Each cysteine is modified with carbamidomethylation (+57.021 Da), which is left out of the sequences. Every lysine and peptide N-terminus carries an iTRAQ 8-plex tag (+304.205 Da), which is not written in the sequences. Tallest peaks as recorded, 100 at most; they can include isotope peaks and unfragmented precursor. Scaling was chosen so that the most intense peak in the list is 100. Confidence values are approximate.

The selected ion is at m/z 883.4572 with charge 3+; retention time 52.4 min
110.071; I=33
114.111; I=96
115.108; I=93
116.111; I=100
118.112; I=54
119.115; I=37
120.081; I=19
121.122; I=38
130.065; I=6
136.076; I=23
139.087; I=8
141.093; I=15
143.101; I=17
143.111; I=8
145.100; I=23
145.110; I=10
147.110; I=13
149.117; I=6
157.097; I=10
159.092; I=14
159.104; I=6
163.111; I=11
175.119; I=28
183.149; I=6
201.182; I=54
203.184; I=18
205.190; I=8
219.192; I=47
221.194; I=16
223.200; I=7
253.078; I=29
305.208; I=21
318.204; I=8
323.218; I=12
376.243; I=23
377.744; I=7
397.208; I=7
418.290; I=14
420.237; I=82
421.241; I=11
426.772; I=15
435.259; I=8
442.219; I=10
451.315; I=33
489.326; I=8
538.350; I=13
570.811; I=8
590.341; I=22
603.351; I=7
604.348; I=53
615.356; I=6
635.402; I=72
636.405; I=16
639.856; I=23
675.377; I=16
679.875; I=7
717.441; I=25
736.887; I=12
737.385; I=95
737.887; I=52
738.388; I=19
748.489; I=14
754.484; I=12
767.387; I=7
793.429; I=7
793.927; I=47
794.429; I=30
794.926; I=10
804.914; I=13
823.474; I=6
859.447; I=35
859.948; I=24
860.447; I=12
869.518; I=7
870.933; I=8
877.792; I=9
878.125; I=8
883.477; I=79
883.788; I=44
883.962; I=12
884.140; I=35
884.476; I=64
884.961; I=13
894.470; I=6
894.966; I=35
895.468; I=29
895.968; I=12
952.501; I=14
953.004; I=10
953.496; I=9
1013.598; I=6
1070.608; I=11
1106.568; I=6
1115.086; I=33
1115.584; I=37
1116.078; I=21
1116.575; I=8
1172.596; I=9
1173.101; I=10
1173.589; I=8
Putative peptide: unidentified

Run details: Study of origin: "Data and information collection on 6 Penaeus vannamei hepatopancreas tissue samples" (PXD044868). Organism: Penaeus vannamei. Sample details: material: hepatopancreas; treatment: white spot syndrome virus infection; time: 12 h post infection. Digest: trypsin. Acquired on Q Exactive HF.